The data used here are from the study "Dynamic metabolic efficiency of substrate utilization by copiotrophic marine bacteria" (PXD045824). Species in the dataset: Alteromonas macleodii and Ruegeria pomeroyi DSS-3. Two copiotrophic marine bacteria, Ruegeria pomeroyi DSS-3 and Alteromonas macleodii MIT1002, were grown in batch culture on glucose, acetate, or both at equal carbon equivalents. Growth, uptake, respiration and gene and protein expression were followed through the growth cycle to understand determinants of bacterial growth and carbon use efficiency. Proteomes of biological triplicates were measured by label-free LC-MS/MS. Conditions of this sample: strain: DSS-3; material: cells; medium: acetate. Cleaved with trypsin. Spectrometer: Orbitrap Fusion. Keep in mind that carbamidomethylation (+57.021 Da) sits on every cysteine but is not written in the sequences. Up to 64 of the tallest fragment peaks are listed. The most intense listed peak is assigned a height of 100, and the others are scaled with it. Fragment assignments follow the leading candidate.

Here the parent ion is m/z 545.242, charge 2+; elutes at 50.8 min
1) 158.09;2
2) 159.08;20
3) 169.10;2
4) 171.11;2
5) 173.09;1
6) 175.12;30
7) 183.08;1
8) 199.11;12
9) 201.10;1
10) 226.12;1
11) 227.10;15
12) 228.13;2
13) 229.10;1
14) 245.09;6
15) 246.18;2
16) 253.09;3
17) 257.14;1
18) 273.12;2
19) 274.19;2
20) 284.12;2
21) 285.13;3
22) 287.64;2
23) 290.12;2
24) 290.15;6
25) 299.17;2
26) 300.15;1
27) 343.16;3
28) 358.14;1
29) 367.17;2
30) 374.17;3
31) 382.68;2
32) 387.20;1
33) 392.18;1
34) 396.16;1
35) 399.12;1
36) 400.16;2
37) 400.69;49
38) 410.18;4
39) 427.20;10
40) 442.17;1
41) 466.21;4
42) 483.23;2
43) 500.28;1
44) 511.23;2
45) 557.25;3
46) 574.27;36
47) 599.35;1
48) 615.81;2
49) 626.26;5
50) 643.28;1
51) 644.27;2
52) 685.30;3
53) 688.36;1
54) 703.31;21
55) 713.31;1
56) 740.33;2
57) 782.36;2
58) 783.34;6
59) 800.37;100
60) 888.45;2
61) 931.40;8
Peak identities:
158.09 → y1-NH3
159.08 → b2
175.12 → y1
199.11 → int PE-CO
201.10 → int MP-CO
227.10 → int PE
229.10 → int MP
253.09 → int HD
257.14 → int FH-CO
273.12 → y2-NH3
285.13 → int FH
287.64 → y4++
290.12 → b3
290.15 → y2
343.16 → y5-H2O++
358.14 → int MPE
374.17 → int PEF
392.18 → y6-NH3++
400.16 → int FHD
400.69 → y6++
410.18 → y3-NH3
427.20 → y3
466.21 → y7++
511.23 → int PEFH
574.27 → y4
626.26 → int PEFHD
685.30 → y5-H2O
703.31 → y5
782.36 → y6-H2O
783.34 → y6-NH3
800.37 → y6
931.40 → y7
ID: SAMPEFHDR - 0.99
PTMs: none
Formula: C46H68N14O15S
Theoretical neutral mass: 1088.4709 Da
Explained intensity: 88%
Bond coverage: 7 of 8
Source protein: Fructose-1,6-bisphosphatase (glpX, A0A850LJY3)
Residues: 2-10
Protein's organism: Ruegeria pomeroyi
Observed mass: 1088.469 Da
Order not fixed by the main ion series: S1-A2